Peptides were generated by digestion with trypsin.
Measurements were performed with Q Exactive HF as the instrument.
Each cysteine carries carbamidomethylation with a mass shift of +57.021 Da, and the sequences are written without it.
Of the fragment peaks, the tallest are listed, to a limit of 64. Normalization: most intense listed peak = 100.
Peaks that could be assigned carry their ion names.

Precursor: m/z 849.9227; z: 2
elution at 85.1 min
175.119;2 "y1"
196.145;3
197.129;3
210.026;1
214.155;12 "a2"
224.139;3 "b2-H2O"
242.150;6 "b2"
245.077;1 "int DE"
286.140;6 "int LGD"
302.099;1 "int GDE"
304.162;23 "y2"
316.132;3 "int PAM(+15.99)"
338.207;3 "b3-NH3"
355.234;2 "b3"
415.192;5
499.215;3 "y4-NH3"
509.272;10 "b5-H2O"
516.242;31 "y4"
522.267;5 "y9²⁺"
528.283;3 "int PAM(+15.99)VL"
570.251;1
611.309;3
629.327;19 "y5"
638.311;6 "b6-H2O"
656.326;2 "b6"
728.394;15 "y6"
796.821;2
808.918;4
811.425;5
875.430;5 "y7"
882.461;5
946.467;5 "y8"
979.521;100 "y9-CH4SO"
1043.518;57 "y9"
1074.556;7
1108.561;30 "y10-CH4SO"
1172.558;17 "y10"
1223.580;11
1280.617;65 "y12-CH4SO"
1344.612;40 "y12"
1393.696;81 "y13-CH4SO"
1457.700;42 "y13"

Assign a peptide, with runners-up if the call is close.
QILGDEPAM(+15.99)VLPDER [very strong]

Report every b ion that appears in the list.
b2, b3 and b6.

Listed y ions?
y1, y2, y4, y5, y6, y7, y8, y9, y10, y12 and y13.